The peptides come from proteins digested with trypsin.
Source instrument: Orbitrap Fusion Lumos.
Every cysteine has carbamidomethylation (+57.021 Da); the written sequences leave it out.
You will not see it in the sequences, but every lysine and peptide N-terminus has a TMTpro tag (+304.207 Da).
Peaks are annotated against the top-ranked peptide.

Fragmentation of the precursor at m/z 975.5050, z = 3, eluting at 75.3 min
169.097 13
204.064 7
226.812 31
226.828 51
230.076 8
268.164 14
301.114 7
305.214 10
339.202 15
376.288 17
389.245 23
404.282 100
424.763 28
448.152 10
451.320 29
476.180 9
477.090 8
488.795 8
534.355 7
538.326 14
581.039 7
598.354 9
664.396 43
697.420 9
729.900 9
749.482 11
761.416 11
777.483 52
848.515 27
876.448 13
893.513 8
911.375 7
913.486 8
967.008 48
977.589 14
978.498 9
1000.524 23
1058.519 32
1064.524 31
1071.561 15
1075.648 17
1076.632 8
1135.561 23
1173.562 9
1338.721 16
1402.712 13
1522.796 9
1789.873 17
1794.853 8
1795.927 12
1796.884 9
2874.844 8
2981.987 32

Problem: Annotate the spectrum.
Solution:
b1+ 404.282
b4+ 777.483
b3+ 664.396
y6+ 1064.524
y1+ 451.320
b5+ 848.515
y6-CH4SO+ 1000.524
y7+ 1135.561
a1+ 376.288
b7+ 1075.648
y10-CH4SO+ 1338.721
y7-CH4SO+ 1071.561
APAV internal 339.202
PAV internal 268.164
y10+ 1402.712
AP internal 169.097
y4+ 876.448
a4+ 749.482
y3+ 761.416
M(+15.99)NDA internal 448.152
whole tag 305.214
y2+ 598.354
b11+ 1522.796
y3-CH4SO+ 697.420
VM(+15.99)ND internal 476.180
ND internal 230.076
y2-CH4SO+ 534.355
NDA internal 301.114

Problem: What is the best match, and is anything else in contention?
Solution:
1. VPYIAQVM(+15.99)NDAPAVASTDYM(+15.99)K - 0.99

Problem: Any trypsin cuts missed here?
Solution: No.

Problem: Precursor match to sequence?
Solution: Taking 975.5058 as the calculated m/z, the error equals -0.9 ppm.

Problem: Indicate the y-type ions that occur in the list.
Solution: y1, y2, y3, y4, y6, y7 and y10.